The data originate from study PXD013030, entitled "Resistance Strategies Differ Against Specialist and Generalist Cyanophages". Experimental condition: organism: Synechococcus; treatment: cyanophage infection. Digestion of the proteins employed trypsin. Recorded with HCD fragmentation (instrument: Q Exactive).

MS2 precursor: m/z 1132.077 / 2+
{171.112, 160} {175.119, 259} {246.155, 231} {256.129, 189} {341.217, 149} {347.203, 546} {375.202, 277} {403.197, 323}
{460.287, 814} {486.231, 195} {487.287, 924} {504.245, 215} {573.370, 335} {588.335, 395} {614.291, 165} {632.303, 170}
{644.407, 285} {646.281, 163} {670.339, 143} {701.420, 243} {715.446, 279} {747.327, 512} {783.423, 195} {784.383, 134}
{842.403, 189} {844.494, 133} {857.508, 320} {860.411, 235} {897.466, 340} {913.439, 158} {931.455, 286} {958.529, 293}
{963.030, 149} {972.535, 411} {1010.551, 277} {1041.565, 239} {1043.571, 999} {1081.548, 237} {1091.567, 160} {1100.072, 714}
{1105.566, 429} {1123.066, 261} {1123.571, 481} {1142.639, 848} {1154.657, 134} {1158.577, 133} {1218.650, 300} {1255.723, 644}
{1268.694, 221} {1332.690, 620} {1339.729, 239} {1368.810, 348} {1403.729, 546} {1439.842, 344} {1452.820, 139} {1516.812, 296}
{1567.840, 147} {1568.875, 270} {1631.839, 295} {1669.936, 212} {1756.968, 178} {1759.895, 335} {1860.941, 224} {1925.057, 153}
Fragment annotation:
- y1 +R, 175.119
- y2 +A, 246.155
- y3 +T, 347.203
- y4 +L, 460.287
- y5 +I, 573.370
- y6 +A, 644.407
- y7 +A, 715.446
- y8 +E, 844.494
- y9 +N, 958.529
- y10 +M(+15.99), 1105.566
- y11 +L, 1218.650
- y12 +N, 1332.690
- y13 +A, 1403.729
- y14 +L, 1516.812
- y15 +D, 1631.839
- y17 +GA, 1759.895
- y18 +T, 1860.941
- y21 2+ +PGF, 1081.548
- b3 +TPG, 256.129
- b4 +F, 403.197
- b5 +T, 504.245
- b7 +GA, 632.303
- b8 +D, 747.327
- b9 +L, 860.411
- b10 +A, 931.455
- b12 +NL, 1158.577
- y10-CH4SO, 1041.565
- y11-CH4SO, 1154.657
- y12-CH4SO, 1268.694
- y13-CH4SO, 1339.729
- y14-CH4SO, 1452.820
- y15-CH4SO, 1567.840
- b5-H2O, 486.231
- b7-H2O, 614.291
- b9-H2O, 842.403
- b10-H2O, 913.439
- a2, 171.112
- a4, 375.202
- precursor-CH4SO 2+, 1100.072
- precursor-H2O 2+, 1123.066
- precursor-H2O 2+ iso1, 1123.571
Putative IDs:
- TPGFTGADLANLM(+15.99)NEAAILTAR, 99%
Modifications: oxidation on M13
Chemical formula: C97H159N27O33S
Bonds covered: 19 of 21